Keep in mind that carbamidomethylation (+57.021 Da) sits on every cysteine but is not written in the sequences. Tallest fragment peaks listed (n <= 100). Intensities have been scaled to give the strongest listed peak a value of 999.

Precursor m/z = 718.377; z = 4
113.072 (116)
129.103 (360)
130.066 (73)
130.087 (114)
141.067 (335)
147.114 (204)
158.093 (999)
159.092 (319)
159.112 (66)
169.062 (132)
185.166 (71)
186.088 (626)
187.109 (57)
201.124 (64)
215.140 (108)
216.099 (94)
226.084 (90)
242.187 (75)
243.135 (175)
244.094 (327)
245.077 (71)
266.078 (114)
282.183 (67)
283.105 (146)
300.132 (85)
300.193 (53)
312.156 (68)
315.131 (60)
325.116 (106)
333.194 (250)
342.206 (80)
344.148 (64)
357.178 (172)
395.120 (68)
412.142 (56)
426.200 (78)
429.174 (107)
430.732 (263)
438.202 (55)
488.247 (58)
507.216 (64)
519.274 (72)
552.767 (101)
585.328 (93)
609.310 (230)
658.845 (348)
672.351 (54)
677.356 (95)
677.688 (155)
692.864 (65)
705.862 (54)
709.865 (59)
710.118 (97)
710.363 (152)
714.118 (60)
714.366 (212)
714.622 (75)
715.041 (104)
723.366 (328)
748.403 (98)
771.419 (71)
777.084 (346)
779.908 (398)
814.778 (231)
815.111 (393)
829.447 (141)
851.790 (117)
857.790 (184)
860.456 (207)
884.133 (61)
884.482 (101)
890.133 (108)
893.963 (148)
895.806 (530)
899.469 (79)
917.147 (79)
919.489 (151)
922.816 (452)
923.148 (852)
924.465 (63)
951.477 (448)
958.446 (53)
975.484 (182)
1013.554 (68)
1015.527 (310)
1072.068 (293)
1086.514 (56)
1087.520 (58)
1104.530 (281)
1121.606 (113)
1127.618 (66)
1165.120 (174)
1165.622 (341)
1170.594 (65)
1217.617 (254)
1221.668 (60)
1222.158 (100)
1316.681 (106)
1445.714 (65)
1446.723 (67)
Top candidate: NANELSVLKDEVLEVLEDGRQWWK (0.99)
Chemical formula: C128H200N34O41
Explained intensity: 75%
Protein: Epidermal growth factor receptor kinase substrate 8-like protein 2 (EPS8L2, Q9H6S3)
Organism: Homo sapiens
Neutral mass: 2869.479 Da
Peak annotations: y1-H2O = 129.103, y1-NH3 = 130.087, y1 = 147.114, a2 = 158.093, W immonium = 159.092, int SV-CO = 159.112, b2-NH3 = 169.062, b2 = 186.088, int SV = 187.109, int LS = 201.124, int EL-CO = 215.140, int NE-CO = 216.099, int NE-H2O = 226.084, int LK = 242.187, int EL = 243.135, int NE = 244.094, int DE = 245.077, int LSV-H2O = 282.183, b3-NH3 = 283.105, b3 = 300.132, int LSV = 300.193, int ANE = 315.131, y2 = 333.194, int EVL = 342.206, int DEV = 344.148, int NEL = 357.178, b4 = 429.174, y6^2 = 430.732, y7^2 = 488.247, y3 = 519.274, y8^2 = 552.767, y9^2 = 609.310, y10^2 = 658.845, y16^3 = 677.356, y16^3 13C = 677.688, precursor-NH3^4 = 714.118, y11-H2O^2 = 714.366, y17^3 = 715.041, y11^2 = 723.366, y19^3 = 777.084, y12^2 = 779.908, y20^3 = 814.778, y20^3 13C = 815.111, y13^2 = 829.447, y21^3 = 857.790, y6 = 860.456, y14^2 = 893.963, y22^3 = 895.806, y23^3 = 919.489, y15^2 = 951.477, y7 = 975.484, y16^2 = 1015.527, y17^2 = 1072.068, y8-H2O = 1086.514, y8-H2O 13C = 1087.520, y8 = 1104.530, y18^2 = 1121.606, y19^2 = 1165.120, y19^2 13C = 1165.622, y9 = 1217.617, y20^2 = 1221.668, y10 = 1316.681, y11 = 1445.714, y11 13C = 1446.723

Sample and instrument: The sample originates from Homo sapiens. Peptides were generated by digestion with trypsin. Fragmented by HCD.